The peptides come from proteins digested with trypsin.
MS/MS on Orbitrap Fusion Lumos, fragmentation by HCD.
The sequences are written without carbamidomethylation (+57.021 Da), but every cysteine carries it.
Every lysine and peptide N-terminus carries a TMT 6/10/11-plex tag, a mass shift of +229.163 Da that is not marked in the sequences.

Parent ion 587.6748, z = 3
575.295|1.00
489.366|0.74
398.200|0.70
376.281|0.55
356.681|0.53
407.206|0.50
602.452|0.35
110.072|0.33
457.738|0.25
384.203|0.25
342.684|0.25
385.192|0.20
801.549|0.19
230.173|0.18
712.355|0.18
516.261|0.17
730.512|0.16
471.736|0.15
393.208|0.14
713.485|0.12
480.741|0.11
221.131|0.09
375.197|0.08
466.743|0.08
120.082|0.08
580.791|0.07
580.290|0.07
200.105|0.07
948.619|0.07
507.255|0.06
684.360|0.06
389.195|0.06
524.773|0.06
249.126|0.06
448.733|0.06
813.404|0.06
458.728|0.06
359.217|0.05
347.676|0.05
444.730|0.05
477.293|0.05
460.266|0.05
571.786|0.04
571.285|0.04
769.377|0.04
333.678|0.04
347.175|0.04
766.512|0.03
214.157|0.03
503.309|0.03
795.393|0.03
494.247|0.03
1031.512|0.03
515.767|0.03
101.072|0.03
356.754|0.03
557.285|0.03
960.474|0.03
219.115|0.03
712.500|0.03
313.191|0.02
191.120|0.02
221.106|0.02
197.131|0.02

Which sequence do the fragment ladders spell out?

The precursor at m/z 587.6748, charge 3+, has a neutral mass of 1760.003 Da.

Take water plus a proton (19.018) as the start and read the y series from the C-terminus:
y1 376.281: +357.263 = K(+229.16)
y2 489.366: +113.085 = L/I
y3 602.452: +113.086 = L/I
y4 730.512: +128.060 = Q
y5 801.549: +71.037 = A
y6 948.619: +147.070 = F
Spacing between the final y ion and MH+: 812.39 = a gap, not read here

b series, reading in from the N-terminus, initial value a proton (1.007):
b1 359.217: +358.210 = E with the terminal +229.16
b2 460.266: +101.049 = T
b3 575.295: +115.029 = D
b4 712.355: +137.060 = H
b5 813.404: +101.049 = T
b6 960.474: +147.070 = F
b7 1031.512: +71.038 = A

The sequence assigned to this spectrum is ETDHTFAQIIK, and its computed mass is 1759.987 Da. The masses do not tell L from I, so that choice is not read from the ladders.

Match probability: 99%
Fragment ions:
ion	m/z
b(3)	575.295
y(2)	489.366
b(5)-H2O++	398.200
y(1)	376.281
b(4)++	356.681
b(5)++	407.206
y(3)	602.452
immonium H	110.072
y(5)	801.549
tag ion	230.173
b(4)	712.355
b(7)++	516.261
y(4)	730.512
b(6)-H2O++	471.736
y(4)-NH3	713.485
b(6)++	480.741
TF-CO internal	221.131
immonium F	120.082
b(8)++ 13C	580.791
b(8)++	580.290
AQ internal	200.105
y(6)	948.619
b(7)-H2O++	507.255
a(4)	684.360
TF internal	249.126
b(5)	813.404
b(1)	359.217
b(4)-H2O++	347.676
b(2)	460.266
b(8)-H2O++ 13C	571.786
b(8)-H2O++	571.285
FAQ internal	347.175
b(5)-H2O	795.393
b(7)	1031.512
immonium Q	101.072
b(3)-H2O	557.285
b(6)	960.474
FA internal	219.115
y(4)-H2O	712.500
AQI internal	313.191
FA-CO internal	191.120